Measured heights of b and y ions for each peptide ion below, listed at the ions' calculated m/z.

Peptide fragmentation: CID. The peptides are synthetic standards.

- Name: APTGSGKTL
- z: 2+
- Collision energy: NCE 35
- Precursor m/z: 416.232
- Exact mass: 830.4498
m/z,height,assignment
132.102,3.3,y1+
169.097,15.4,b2+
233.150,13.2,y2+
270.145,9.9,b3+
327.166,5.5,b4+
332.187,19.8,y7++
350.685,8.8,b8++
361.245,1.1,y3+
380.714,100.0,y8++
505.298,12.1,y5+
562.320,25.3,y6+
599.315,18.7,b7+
663.367,47.2,y7+
700.362,8.8,b8+
END

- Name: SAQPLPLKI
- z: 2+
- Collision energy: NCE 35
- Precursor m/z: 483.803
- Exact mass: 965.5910
m/z,height,assignment
159.076,5.0,b2+
260.197,10.0,y2+
287.135,14.0,b3+
340.739,1.0,y6++
373.281,2.0,y3+
384.188,1.0,b4+
404.768,32.0,y7++
418.255,8.0,b8++
470.334,30.0,y4+
497.272,18.0,b5+
583.418,1.0,y5+
680.471,100.0,y6+
707.409,15.0,b7+
808.529,5.0,y7+
835.504,11.0,b8+
END

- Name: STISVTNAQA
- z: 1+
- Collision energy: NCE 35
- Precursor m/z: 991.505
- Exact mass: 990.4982
m/z,height,assignment
403.194,5.0,y4+
488.271,5.0,b5+
504.241,32.0,y5+
589.319,4.0,b6+
603.310,11.0,y6+
690.342,24.0,y7+
703.362,16.0,b7+
774.399,100.0,b8+
803.426,8.0,y8+
902.458,69.0,b9+
END